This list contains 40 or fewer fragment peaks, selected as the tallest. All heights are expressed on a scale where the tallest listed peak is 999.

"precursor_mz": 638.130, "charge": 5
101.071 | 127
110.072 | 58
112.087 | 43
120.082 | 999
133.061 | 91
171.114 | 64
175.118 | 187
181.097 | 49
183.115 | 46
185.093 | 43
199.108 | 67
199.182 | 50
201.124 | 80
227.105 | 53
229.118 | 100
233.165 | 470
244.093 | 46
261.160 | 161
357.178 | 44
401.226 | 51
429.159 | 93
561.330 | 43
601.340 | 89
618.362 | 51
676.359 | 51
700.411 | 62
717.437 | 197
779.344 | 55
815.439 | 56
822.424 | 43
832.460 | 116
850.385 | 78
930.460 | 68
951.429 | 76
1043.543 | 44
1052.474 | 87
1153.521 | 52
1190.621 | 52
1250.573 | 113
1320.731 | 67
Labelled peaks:
- 175.118: y1
- 618.362: y5
- 717.437: y6
- 832.460: y7
- 1320.731: y11
- 261.160: b2
- 815.439: b7
- 401.226: y3-NH3
- 601.340: y5-NH3
- 700.411: y6-NH3
- 930.460: y8-NH3
- 1043.543: y9-NH3
- 1190.621: y10-NH3
- 233.165: a2
- 171.114: internal PT-CO
- 181.097: internal PT-H2O
- 183.115: internal VT-H2O
- 199.108: internal PT
- 201.124: internal VT
- 229.118: internal LD
- 244.093: internal DQ
- 357.178: internal LDQ
- 429.159: internal PESD
- 101.071: Imm-Q
- 110.072: Imm-H
- 112.087: Imm-R-NH3
- 120.082: Imm-F
Possible peptides:
  FLLDQPTTTAGRHPESDIFLDDVTVSRR (good, 90%)
Molecular formula: C139H220N40O46
Bond coverage: 7 of 27
Organism: Corynebacterium glutamicum
Measured neutral mass: 3185.614 Da
Stretches of unproven order: F1-L2, L3-T7, T8-D17, I18-D21, T24-R27

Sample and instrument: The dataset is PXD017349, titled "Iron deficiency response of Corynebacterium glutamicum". Sample source (organism): Corynebacterium glutamicum ATCC 13032. Experimental condition: strain: ATCC 13032; genotype: wild type; material: cells; medium: glucose minimal medium; time: late exponential phase; treatment: regular iron; dose: 36 µM iron. Enzyme: trypsin. Acquisition instrument: TripleTOF 6600.